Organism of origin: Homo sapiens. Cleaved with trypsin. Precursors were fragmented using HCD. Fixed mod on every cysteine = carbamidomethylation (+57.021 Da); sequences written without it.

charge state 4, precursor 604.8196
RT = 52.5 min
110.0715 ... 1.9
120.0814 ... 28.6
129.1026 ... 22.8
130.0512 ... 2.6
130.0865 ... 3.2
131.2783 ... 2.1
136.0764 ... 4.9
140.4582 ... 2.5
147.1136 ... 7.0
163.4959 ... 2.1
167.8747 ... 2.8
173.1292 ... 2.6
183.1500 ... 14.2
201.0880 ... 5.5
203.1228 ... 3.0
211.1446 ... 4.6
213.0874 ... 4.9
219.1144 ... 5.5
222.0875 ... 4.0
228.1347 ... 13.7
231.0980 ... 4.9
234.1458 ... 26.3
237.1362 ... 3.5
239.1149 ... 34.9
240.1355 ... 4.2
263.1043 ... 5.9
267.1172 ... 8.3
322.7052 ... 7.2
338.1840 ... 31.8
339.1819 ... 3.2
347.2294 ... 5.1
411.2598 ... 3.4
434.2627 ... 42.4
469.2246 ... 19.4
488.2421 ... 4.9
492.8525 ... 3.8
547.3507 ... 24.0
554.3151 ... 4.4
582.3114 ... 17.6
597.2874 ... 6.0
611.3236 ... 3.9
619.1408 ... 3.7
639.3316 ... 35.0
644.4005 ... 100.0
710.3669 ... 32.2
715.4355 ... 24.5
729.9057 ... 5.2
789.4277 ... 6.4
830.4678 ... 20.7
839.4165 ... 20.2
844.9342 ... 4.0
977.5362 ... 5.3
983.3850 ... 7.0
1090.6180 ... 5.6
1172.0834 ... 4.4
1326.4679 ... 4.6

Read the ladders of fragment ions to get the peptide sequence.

At charge 4+, a precursor m/z of 604.8196 gives a neutral mass of 2415.249 Da.

The y ladder begins at 19.018 (water plus a proton) and is read from the C-terminus:
y1 147.1136: +128.0958 = K
y2 234.1458: +87.0322 = S
y3 347.2294: +113.0836 = L/I
y4 434.2627: +87.0333 = S
y5 547.3507: +113.0880 = L/I
y6 644.4005: +97.0498 = P
y7 715.4355: +71.0350 = A
y8 830.4678: +115.0323 = D
y9 977.5362: +147.0684 = F
y10 1090.6180: +113.0818 = L/I
What is left from the last y ion to MH+: 1325.64 = a stretch of undetermined residues

The b ions, taken from the N-terminus, build up from a proton (1.007):
b2 239.1149: +238.1076 = a gap (could be H + T, in either order)
b3 338.1840: +99.0691 = V
b4 469.2246: +131.0406 = M
b5 582.3114: +113.0868 = L/I
b6 639.3316: +57.0202 = G
b7 710.3669: +71.0353 = A
b8 839.4165: +129.0496 = E

From b 839.4165, y 1090.6180 and the neutral mass: 487.23 = a stretch of undetermined residues

Sequence with mass gaps: <gap 238.1076>VMLGAE<gap 487.23>LFDAPLSLSK. L stands for leucine or isoleucine, which have the same mass.

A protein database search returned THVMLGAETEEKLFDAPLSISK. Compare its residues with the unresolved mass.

Gap 238.1076 -> TH (238.107)
Gap 487.23 -> TEEK (487.228)
Calculated mass 2415.236 Da; observed 2415.249 Da.

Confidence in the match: 99%
Peaks accounted for: y6 = 644.40; y4 = 434.26; b6 = 639.33; b2 = 239.11; b7 = 710.37; b3 = 338.18; immonium F = 120.08; y2 = 234.15; y7 = 715.44; y5 = 547.35; y1-H2O = 129.10; y8 = 830.47; b8 = 839.42; b4 = 469.22; b5 = 582.31; int(PL-CO) = 183.15; y6++ = 322.71; y1 = 147.11; y14++ = 789.43; int(FD) = 263.10; y10 = 1090.62; int(AE) = 201.09; y9 = 977.54; y13-H2O++ = 729.91; y3 = 347.23; int(ET) = 231.10; int(ET-H2O) = 213.09; int(PL) = 211.14; a5 = 554.32; int(HV) = 237.14; int(PLSI) = 411.26; y1-NH3 = 130.09; immonium H = 110.07